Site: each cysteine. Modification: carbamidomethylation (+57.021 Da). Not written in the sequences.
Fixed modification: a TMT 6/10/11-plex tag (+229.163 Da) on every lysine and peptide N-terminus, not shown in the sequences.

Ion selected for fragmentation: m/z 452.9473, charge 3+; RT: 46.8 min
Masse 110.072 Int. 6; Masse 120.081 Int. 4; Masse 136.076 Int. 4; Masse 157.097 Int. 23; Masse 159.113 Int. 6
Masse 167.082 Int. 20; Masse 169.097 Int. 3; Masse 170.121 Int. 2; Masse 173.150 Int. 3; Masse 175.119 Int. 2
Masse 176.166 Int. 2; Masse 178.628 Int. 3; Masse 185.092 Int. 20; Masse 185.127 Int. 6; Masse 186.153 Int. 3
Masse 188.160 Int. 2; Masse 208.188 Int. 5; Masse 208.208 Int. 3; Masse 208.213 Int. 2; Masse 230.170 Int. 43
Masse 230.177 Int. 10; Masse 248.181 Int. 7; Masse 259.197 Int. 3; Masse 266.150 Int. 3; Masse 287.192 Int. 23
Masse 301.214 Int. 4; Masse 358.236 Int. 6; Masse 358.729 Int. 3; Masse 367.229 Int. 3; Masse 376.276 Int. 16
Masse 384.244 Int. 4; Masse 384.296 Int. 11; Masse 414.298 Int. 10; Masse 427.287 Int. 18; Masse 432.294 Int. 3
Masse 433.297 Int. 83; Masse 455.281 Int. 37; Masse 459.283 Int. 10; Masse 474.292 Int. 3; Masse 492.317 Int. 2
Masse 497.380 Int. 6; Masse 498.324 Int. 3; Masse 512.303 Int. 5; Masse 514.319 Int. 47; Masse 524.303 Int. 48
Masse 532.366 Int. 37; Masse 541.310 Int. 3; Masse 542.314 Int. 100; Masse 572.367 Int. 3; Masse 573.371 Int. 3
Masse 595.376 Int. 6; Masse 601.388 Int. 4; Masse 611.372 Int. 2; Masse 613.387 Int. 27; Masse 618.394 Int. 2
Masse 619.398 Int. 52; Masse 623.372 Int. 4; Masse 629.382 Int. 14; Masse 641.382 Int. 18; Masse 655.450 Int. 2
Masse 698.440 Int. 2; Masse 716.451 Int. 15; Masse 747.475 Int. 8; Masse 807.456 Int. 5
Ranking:
- GPASVPSVGK | 0.99
Elemental formula: C55[13C]8H107N13[15N]2O17; Error: +1.6 ppm; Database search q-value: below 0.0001; From protein: Treacle protein (TCOF1, Q13428); Taxon: Homo sapiens; Residues the ladder does not order: none
Identified fragments:
157.097,int. VG
167.082,int. PS-18
169.097,int. PA
185.092,int. PS
230.170,intact tag
259.197,a1
287.192,b1
358.729,y5^2
376.276,y1
384.244,b2
427.287,a3
433.297,y2
455.281,b3
514.319,a4
524.303,b4-18
532.366,y3
542.314,b4
601.388,y4-18
613.387,a5
619.398,y4
623.372,b5-18
641.382,b5
698.440,y5-18
716.451,y5
807.456,b7-18

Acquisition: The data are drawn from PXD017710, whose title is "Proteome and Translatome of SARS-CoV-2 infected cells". Sample source (organism): Homo sapiens. Recorded for this sample: run type: fraction series; material: cells; fraction: 6. For digestion, trypsin was used. Instrument = Q Exactive HF; fragmentation = HCD.